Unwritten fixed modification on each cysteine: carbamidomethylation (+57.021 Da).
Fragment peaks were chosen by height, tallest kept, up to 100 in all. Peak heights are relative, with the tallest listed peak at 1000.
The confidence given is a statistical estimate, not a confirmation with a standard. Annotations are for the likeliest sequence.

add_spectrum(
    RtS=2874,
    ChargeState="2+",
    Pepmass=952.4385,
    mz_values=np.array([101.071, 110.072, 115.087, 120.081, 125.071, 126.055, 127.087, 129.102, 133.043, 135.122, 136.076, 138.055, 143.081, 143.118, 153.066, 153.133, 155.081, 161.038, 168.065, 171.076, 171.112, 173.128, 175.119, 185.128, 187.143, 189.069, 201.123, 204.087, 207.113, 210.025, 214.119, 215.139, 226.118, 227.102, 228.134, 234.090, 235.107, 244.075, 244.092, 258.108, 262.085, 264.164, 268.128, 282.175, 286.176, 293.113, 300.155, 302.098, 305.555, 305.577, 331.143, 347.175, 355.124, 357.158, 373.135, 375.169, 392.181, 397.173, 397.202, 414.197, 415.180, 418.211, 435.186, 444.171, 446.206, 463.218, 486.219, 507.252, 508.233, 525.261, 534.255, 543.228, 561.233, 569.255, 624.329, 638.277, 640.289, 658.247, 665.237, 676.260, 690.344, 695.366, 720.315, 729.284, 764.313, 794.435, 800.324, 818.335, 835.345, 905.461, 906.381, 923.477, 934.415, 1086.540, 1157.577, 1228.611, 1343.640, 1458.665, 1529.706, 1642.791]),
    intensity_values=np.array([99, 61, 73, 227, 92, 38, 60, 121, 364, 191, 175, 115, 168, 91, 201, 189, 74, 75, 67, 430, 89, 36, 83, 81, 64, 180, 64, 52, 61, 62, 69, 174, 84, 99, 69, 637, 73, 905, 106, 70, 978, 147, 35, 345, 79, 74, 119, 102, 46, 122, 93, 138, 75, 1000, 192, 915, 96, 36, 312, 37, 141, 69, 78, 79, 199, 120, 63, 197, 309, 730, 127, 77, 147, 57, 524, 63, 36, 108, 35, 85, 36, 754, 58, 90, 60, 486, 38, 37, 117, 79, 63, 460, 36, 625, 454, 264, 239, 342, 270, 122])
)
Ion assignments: 101.071: imm Q | 115.087: int. AA-28 | 133.043: a1 | 135.122: y1-18 | 136.076: imm Y | 143.081: int. AA | 143.118: int. VA-28 | 153.133: y1 | 171.112: int. VA | 185.128: int. LA | 187.143: int. TL-28 | 207.113: int. AY-28 | 215.139: int. TL | 228.134: int. VQ | 234.090: a2 | 235.107: int. AY | 244.075: b2-18 | 244.092: int. QD | 258.108: int. DAA | 262.085: b2 | 264.164: y2-18 | 282.175: y2 | 286.176: int. TLA | 293.113: int. YE | 300.155: int. LAD | 302.098: int. ADD | 347.175: a3 | 355.124: int. QDE-18 | 357.158: b3-18 | 373.135: int. QDE | 375.169: b3 | 392.181: int. YEV | 397.202: y3 | 414.197: int. AVQD | 415.180: int. LADD | 418.211: a4 | 435.186: int. AAYE | 446.206: b4 | 463.218: int. AYEV | 507.252: y4-18 | 508.233: y4-17 | 525.261: y4 | 543.228: b5-18 | 561.233: b5 | 624.329: y5 | 658.247: b6-18 | 676.260: b6 | 695.366: y6 | 729.284: b7-18 | 794.435: y7 | 800.324: b8-18 | 818.335: b8 | 905.461: y8-18 | 923.477: y8 | 1086.540: y9 | 1157.577: y10 | 1228.611: y11 | 1343.640: y12 | 1458.665: y13 | 1529.706: y14 | 1642.791: y15
Top hit: CTLADDAAYEVAVQDEK(+6.02) [confident]
Monoisotopic mass: 1902.8613 Da
Mass error: +0.6 ppm
Matched intensity: 82%
Backbone bonds with an ion: 15 of 16
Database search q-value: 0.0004
Protein match: Myosin-binding protein C, fast-type (Mybpc2, Q5XKE0)
Position in protein: 313-329
Taxon: Mus musculus
Measured neutral mass: 1902.862 Da

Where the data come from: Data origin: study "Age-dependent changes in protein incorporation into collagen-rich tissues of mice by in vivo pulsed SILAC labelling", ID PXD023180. organism=Mus musculus. Proteolytic enzyme: trypsin. Fragmentation mode: HCD.